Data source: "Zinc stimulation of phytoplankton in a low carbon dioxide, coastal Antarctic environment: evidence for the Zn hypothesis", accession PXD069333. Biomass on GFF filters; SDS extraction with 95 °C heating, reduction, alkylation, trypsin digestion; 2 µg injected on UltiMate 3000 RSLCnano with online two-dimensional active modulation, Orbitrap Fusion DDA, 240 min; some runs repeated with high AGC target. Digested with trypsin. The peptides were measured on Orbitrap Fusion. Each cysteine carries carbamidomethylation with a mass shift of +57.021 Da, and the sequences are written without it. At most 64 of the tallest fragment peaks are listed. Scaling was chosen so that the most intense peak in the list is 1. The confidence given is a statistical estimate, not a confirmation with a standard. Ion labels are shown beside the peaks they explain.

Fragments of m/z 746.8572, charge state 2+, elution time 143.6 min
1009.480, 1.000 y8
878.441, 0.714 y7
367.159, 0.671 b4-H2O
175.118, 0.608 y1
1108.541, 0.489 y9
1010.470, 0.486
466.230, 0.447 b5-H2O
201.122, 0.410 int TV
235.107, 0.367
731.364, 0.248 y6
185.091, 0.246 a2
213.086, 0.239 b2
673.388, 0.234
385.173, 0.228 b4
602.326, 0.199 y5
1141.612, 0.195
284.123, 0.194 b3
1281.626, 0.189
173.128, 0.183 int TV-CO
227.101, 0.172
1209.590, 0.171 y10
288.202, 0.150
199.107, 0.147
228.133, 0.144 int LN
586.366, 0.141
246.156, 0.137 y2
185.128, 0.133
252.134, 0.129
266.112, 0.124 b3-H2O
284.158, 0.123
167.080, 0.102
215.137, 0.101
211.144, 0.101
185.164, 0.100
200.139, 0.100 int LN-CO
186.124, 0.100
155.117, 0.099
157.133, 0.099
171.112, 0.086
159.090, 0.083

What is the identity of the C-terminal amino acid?
Arginine, written R.

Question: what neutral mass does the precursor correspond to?
Subtract 1.00728 from the m/z and multiply the result by 2: 1491.700 Da.

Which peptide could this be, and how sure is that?
DPATVMFELNEAR
How sure: 0.99

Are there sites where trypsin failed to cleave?
There are none.

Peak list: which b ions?
b2, b3 and b4.

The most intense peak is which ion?
What appears at m/z 1009.480 is y8, namely the last 8 residues (MFELNEAR), charge 1+.